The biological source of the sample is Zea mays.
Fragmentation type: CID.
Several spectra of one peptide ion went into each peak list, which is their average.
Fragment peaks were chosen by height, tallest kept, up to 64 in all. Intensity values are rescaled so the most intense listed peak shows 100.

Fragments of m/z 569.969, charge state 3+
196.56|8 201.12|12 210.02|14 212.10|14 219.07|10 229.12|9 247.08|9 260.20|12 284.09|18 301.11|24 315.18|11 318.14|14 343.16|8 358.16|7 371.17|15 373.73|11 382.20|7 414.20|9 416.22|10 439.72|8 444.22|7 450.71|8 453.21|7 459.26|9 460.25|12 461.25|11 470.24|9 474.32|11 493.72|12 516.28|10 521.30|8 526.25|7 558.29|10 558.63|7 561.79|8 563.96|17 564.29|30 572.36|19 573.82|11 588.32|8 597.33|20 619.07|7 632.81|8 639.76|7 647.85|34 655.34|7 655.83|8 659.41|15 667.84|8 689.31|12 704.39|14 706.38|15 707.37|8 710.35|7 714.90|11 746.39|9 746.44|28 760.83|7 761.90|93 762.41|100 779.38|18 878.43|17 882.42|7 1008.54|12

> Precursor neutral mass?
1706.885 Da. Working: subtract the proton mass 1.00728 from the m/z, then multiply by 3.

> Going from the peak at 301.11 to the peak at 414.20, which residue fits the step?
The gap equals 113.09 and corresponds to leucine or isoleucine (L/I), which has a residue mass of 113.08.

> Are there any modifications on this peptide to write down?
None to report.

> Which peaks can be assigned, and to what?
ion	m/z
y2	260.20
y4	474.32
y6	659.41
y7	746.44
y7^2	373.73
y9	1008.54
y11^2	597.33
y12^2	647.85
y13^2	704.39
y14^2	761.90
b3	301.11
b4	414.20
y11-H2O^2	588.32
b3-NH3	284.09
p-H2O^3	563.96
p-NH3^3	564.29
y14^2+i	762.41

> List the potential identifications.
#1 GQDLTGKDFSGQTLIK (high)

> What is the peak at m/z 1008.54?
The annotation at m/z 1008.54 is y9, which stands for the last 9 residues (DFSGQTLIK), charge 1+.

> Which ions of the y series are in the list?
y2, y4, y6, y7, y9, y11, y12, y13 and y14.

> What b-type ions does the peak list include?
b3 and b4.